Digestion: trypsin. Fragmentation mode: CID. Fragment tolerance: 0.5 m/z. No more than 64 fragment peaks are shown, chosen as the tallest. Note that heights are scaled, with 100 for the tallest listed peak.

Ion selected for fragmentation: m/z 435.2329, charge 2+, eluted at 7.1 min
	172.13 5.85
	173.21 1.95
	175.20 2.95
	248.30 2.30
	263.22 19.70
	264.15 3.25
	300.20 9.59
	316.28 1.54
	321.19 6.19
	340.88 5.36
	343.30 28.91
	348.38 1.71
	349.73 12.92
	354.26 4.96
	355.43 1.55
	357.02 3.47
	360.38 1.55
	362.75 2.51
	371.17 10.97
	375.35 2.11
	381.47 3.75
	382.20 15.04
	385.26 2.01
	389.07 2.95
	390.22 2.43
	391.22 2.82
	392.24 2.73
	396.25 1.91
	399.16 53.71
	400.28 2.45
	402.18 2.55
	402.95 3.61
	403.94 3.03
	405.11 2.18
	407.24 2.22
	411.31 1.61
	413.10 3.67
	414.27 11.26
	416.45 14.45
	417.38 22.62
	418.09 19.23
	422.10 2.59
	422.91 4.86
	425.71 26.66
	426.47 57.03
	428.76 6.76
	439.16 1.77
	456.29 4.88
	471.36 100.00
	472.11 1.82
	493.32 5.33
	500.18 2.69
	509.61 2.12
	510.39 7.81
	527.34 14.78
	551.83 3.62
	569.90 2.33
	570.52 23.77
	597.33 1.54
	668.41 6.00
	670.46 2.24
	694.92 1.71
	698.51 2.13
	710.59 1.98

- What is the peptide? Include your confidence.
  GNQVGAPAR 99%

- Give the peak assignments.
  [(172.13, "b2"), (175.20, "y1"), (300.20, "b3"), (343.30, "y3"), (349.73, "y7++"), (382.20, "b4-NH3"), (399.16, "b4"), (400.28, "b4 M+1"), (414.27, "y4"), (426.47, "prec-H2O++"), (456.29, "b5"), (471.36, "y5"), (510.39, "b6-NH3"), (527.34, "b6"), (570.52, "y6"), (698.51, "y7")]

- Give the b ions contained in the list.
  b2, b3, b4, b5 and b6.

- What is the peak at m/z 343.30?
  The peak at m/z 343.30 belongs to y3, i.e. the last 3 residues (PAR), charge 1+.